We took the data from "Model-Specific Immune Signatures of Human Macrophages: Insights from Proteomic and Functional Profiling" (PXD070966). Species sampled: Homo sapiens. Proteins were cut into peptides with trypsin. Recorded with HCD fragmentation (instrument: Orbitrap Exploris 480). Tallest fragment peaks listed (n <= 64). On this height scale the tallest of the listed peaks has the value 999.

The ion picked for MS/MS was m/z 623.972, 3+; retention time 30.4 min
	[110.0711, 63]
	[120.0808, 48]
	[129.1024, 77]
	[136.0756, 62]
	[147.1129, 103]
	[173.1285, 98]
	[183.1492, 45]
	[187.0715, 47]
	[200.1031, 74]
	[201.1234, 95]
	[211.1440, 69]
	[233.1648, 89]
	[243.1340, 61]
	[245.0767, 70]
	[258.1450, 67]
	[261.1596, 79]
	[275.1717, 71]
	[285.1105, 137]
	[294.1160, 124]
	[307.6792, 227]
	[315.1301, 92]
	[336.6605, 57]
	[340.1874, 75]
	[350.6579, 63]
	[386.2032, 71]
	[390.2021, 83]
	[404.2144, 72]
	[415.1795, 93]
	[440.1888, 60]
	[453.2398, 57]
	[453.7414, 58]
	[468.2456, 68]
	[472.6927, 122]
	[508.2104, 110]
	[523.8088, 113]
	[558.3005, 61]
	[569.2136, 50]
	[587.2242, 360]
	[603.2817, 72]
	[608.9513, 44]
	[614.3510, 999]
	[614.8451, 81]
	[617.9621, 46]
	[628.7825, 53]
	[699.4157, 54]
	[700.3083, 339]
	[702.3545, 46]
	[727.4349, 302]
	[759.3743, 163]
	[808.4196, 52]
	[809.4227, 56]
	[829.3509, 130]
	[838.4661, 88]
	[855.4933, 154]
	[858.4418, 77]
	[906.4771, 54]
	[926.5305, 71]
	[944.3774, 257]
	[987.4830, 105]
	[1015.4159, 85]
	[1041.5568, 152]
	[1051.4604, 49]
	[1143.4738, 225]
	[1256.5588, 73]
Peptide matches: {"HSQSM[Oxidation]IEDAQLPLEQK": "confident"}
Modified residues: oxidation on M5; Chemical formula: C78H128N22O29S; Calculated monoisotopic mass: 1868.8938 Da; Share of listed intensity explained: 78%; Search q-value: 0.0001; Organism: Homo sapiens; Order not fixed by the main ion series: H1-Q3, P12-L13
Peak assignments:
110.0711	imm. H
129.1024	y(1)-H2O+
147.1129	y(1)+
183.1492	int(LP-CO)
187.0715	int(DA)
200.1031	int(AQ)
211.1440	int(LP)
243.1340	int(IE)
245.0767	int(ED)
258.1450	y(2)-NH3+
275.1717	y(2)+
285.1105	b(5)-H2O++
294.1160	b(5)++
307.6792	y(5)++
315.1301	int(DAQ)
340.1874	int(PLE)
350.6579	b(6)++
386.2032	y(3)-H2O+
404.2144	y(3)+
415.1795	b(7)++
440.1888	b(4)+
468.2456	int(PLEQ)
472.6927	b(8)++
508.2104	b(9)++
569.2136	b(5)-H2O+
587.2242	b(5)+
614.3510	y(5)+
617.9621	prec-H2O+++
628.7825	b(11)++
700.3083	b(6)+
727.4349	y(6)+
759.3743	y(13)++
829.3509	b(7)+
838.4661	y(7)-NH3+
855.4933	y(7)+
926.5305	y(8)+
944.3774	b(8)+
1015.4159	b(9)+
1041.5568	y(9)+
1143.4738	b(10)+
1256.5588	b(11)+